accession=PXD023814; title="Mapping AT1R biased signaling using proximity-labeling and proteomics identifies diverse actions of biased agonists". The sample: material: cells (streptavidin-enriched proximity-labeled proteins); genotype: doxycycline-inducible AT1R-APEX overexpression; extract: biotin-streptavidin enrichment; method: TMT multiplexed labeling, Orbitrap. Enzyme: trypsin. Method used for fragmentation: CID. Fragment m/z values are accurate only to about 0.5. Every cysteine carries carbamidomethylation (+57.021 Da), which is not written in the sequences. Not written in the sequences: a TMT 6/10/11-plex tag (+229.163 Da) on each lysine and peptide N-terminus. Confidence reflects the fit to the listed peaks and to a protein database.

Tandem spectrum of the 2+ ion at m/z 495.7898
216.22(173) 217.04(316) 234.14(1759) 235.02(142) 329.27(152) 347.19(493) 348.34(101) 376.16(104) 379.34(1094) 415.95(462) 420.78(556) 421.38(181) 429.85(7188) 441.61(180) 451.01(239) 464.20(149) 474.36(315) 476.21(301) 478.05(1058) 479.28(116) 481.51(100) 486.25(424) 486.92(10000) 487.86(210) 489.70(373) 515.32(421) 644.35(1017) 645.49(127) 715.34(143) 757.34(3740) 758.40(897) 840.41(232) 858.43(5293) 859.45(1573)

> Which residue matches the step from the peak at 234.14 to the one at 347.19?
Taking the difference yields 113.05, in agreement with leucine or isoleucine (L/I), residue mass 113.08.

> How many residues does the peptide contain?
Residues: 7.

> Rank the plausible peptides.
1) VSVELTN - 99%

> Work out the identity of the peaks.
234.14 → y2
347.19 → y3
476.21 → y4
515.32 → b3
644.35 → b4
757.34 → b5
858.43 → b6
217.04 → y2-17
840.41 → b6-18
486.92 → prec-18^2
645.49 → b4 iso1
758.40 → b5 iso1
859.45 → b6 iso1

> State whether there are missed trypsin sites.
None present.

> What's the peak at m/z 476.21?
The ion observed at m/z 476.21 is y4. It represents the last 4 residues (ELTN), charge 1+.

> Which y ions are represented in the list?
y2, y3 and y4.

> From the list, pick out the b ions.
b3, b4, b5 and b6.